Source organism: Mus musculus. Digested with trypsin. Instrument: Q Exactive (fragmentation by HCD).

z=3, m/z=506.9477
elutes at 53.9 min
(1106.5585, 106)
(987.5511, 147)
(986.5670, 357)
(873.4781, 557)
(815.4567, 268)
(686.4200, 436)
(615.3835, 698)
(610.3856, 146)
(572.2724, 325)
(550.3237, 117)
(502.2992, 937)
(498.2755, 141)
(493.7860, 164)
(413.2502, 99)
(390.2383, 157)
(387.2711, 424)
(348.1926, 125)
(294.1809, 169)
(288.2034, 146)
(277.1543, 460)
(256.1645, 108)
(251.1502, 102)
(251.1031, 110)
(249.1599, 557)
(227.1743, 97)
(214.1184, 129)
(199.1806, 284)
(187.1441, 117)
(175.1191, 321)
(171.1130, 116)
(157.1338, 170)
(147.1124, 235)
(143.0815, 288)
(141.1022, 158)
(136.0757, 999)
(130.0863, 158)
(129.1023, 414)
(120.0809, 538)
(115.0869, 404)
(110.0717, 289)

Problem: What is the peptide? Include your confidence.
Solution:
- LGK[GG]YQEALDVIR 99%

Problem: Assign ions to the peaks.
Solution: Y immonium (136.0757) | b2 (171.1130) | y1 (175.1191) | y2 (288.2034) | y3 (387.2711) | b3 (413.2502) | y4 (502.2992) | y5 (615.3835) | y6 (686.4200) | y7 (815.4567)

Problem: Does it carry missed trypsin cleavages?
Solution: Zero.

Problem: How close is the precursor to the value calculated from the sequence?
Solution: Using the theoretical m/z of 506.9473, one obtains an error of +0.7 ppm.